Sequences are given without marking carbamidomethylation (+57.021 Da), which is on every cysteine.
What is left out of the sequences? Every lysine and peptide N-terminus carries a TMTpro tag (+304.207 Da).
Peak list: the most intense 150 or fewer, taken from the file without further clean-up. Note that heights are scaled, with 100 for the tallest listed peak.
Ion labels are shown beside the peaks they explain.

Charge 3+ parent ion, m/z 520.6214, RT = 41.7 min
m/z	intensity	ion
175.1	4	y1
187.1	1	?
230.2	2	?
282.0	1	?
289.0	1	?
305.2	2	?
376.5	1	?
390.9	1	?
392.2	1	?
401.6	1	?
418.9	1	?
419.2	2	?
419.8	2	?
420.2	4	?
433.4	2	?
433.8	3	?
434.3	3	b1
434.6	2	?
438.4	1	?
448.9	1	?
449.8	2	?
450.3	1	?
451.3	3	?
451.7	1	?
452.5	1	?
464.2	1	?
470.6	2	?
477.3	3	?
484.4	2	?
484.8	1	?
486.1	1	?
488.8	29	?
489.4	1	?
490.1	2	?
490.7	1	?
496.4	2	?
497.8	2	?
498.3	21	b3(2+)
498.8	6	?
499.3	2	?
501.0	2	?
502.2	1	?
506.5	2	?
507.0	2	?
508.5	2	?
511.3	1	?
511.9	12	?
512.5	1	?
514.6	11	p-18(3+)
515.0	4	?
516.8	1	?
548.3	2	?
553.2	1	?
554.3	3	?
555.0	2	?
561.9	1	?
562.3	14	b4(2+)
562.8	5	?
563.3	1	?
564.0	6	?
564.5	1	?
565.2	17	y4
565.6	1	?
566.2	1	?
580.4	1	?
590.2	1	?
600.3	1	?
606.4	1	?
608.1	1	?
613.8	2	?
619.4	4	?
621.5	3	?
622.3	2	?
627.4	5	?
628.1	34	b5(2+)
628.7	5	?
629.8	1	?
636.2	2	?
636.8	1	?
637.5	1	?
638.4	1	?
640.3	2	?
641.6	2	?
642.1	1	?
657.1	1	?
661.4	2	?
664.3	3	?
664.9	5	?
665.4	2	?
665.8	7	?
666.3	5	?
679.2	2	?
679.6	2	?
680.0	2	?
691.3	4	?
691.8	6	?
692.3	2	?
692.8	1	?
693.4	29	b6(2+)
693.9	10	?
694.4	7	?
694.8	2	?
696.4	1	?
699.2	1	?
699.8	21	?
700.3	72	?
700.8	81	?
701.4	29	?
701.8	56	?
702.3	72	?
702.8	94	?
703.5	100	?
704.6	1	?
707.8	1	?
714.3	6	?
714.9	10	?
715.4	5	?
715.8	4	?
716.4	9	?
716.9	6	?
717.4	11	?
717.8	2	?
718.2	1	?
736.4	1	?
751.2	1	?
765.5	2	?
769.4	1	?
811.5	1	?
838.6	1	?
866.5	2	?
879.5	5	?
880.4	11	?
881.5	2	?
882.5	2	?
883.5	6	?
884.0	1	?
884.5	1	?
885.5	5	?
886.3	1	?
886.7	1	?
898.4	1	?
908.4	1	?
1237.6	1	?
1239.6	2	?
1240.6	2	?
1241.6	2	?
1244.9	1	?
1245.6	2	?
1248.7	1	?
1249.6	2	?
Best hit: EKEQMMR
How sure: 90%
Modified residues: only the fixed ones
Error: -2.1 ppm
Intensity explained: 13%
Cleavages seen: 5 of 6
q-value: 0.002
Protein: Ezrin (EZR, P15311)
Position in protein: 336-342
Taxon: Homo sapiens
Neutral mass: 1558.842 Da

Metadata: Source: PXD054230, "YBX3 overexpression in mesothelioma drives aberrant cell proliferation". Organism(s): Homo sapiens. Sample details: material: cultured cells; mixed conditions: mesothelioma patient-derived cell lines 7T, 8T, 13T and healthy primary control cells. Peptides were produced with trypsin as the protease. Instrument = Orbitrap Fusion Lumos; fragmentation = CID. Low-resolution MS/MS; allow 0.5 m/z on fragment masses.